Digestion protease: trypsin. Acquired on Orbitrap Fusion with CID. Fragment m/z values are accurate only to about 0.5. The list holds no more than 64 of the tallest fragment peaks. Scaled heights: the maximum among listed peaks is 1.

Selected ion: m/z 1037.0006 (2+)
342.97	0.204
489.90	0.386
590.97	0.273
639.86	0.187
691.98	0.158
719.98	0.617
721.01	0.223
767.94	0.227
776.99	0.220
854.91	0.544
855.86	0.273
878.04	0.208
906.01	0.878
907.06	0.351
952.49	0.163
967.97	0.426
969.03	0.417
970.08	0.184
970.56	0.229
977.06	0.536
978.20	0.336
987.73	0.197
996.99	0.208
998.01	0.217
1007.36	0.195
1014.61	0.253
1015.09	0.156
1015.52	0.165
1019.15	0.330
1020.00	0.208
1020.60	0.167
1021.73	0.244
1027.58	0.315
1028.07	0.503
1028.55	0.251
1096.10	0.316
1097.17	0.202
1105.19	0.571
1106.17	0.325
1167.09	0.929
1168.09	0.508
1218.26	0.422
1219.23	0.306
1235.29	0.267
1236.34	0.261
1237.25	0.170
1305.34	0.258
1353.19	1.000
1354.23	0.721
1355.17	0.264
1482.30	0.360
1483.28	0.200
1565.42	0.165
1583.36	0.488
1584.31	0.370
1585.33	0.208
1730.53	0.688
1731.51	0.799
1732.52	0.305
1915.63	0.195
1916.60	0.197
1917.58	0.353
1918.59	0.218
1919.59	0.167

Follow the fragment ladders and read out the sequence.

The precursor at m/z 1037.0006 with charge 2+ has a neutral mass of 2071.987 Da.

y ladder, read from the C-terminal end, beginning with water plus a proton (19.018):
y(n) 639.86: +620.84 = unidentified residues
y(n) 767.94: +128.08 = Q
y(n) 854.91: +86.97 = S
y(n) 967.97: +113.06 = L/I
y(n) 1096.10: +128.13 = Q
y(n) 1167.09: +70.99 = A
y(n) 1353.19: +186.10 = a gap that may be W, or A + D, or E + G, or S + V (this step gives no order)
y(n) 1482.30: +129.11 = E
y(n) 1583.36: +101.06 = T
y(n) 1730.53: +147.17 = F
Step from the final y ion to the whole peptide (MH+): 342.46 = L/I with the terminal +229.16

The b series is read from the N-terminus and starts from a proton (1.007):
b1 342.97: +341.96 = L/I with the terminal +229.16
b2 489.90: +146.93 = F
b3 590.97: +101.07 = T
b4 719.98: +129.01 = E
b5 776.99: +57.01 = G
b6 906.01: +129.02 = E
b7 977.06: +71.05 = A
b8 1105.19: +128.13 = Q
b9 1218.26: +113.07 = L/I
b10 1305.34: +87.08 = S

Reading, N- to C-terminus: [TMT6plex]-LFTEGEAQLSQ(620.84 Da) (unresolved stretches are given as masses). L is written for L/I.

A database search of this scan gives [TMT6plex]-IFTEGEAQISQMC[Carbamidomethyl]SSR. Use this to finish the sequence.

- MC[Carbamidomethyl]SSR: calculated 621.236, observed 620.84
Its calculated mass is 2071.987 Da, and the precursor gives 2071.987.

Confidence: 99%
Fragment annotation:
- b_1, 342.97
- b_2, 489.90
- b_3, 590.97
- y_5, 639.86
- a_4, 691.98
- b_4, 719.98
- b_4 isotope, 721.01
- y_6, 767.94
- b_5, 776.99
- y_7, 854.91
- y_7 isotope, 855.86
- a_6, 878.04
- b_6, 906.01
- b_6 isotope, 907.06
- y_8, 967.97
- b_7, 977.06
- b_7 isotope, 978.20
- precursor-H2O 2+, 1027.58
- y_9, 1096.10
- y_9 isotope, 1097.17
- b_8, 1105.19
- b_8 isotope, 1106.17
- y_10, 1167.09
- y_10 isotope, 1168.09
- b_9, 1218.26
- b_9 isotope, 1219.23
- b_10, 1305.34
- y_12, 1353.19
- y_12 isotope, 1354.23
- y_13, 1482.30
- y_13 isotope, 1483.28
- y_14-H2O, 1565.42
- y_14, 1583.36
- y_14 isotope, 1584.31
- y_15, 1730.53
- y_15 isotope, 1731.51